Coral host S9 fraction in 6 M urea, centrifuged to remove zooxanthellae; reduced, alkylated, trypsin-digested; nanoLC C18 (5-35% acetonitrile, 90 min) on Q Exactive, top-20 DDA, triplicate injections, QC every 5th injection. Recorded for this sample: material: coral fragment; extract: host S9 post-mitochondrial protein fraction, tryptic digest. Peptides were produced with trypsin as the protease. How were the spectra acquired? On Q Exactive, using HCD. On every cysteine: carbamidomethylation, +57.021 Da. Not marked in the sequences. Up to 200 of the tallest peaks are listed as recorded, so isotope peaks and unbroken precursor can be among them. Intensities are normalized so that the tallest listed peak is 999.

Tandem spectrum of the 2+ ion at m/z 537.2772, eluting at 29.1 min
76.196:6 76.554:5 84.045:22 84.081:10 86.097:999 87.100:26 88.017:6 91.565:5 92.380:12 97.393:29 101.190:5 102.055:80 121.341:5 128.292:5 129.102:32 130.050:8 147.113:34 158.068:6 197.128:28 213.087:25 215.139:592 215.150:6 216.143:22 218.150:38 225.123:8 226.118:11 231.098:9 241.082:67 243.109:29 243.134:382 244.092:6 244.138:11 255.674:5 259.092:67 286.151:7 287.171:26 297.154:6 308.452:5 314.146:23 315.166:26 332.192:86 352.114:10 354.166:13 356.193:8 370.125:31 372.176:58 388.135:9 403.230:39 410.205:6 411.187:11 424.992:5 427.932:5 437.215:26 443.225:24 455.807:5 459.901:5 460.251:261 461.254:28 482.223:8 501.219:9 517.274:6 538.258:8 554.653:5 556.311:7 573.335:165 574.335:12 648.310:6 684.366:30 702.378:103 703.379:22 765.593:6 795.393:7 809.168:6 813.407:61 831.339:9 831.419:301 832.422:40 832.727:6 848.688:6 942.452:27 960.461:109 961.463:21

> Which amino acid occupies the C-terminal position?
Lysine (K).

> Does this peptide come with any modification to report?
No, nothing to report.

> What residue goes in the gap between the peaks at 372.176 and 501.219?
It works out to 129.043, which fits glutamate (E) (residue mass 129.043).

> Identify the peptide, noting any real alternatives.
IEEELGANAK (prob. 0.99)

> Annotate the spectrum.
m/z 84.045: E-H2O immonium
m/z 84.081: K-NH3 immonium
m/z 86.097: L/I immonium
m/z 87.100: L/I immonium+i
m/z 102.055: E immonium
m/z 129.102: y1-H2O
m/z 147.113: y1
m/z 215.139: a2
m/z 216.143: a2+i
m/z 218.150: y2
m/z 225.123: b2-H2O
m/z 231.098: internal EE-CO
m/z 241.082: internal EE-H2O
m/z 243.109: internal GAN
m/z 243.134: b2
m/z 244.138: b2+i
m/z 259.092: internal EE
m/z 287.171: y6(2+)
m/z 314.146: internal GANA
m/z 315.166: y3-NH3
m/z 332.192: y3
m/z 354.166: b3-H2O
m/z 356.193: internal LGAN
m/z 370.125: internal EEE-H2O
m/z 372.176: b3
m/z 388.135: internal EEE
m/z 403.230: y4
m/z 443.225: y5-NH3
m/z 460.251: y5
m/z 461.254: y5+i
m/z 501.219: b4
m/z 556.311: y6-NH3
m/z 573.335: y6
m/z 574.335: y6+i
m/z 684.366: y7-H2O
m/z 702.378: y7
m/z 703.379: y7+i
m/z 813.407: y8-H2O
m/z 831.419: y8
m/z 832.422: y8+i
m/z 942.452: y9-H2O
m/z 960.461: y9
m/z 961.463: y9+i

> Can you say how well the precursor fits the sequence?
A theoretical m/z of 537.2773 puts the error at -0.2 ppm.

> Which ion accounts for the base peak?
That's L/I immonium at m/z 86.097, in other words the immonium ion of leucine or isoleucine.

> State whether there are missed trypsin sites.
No missed sites.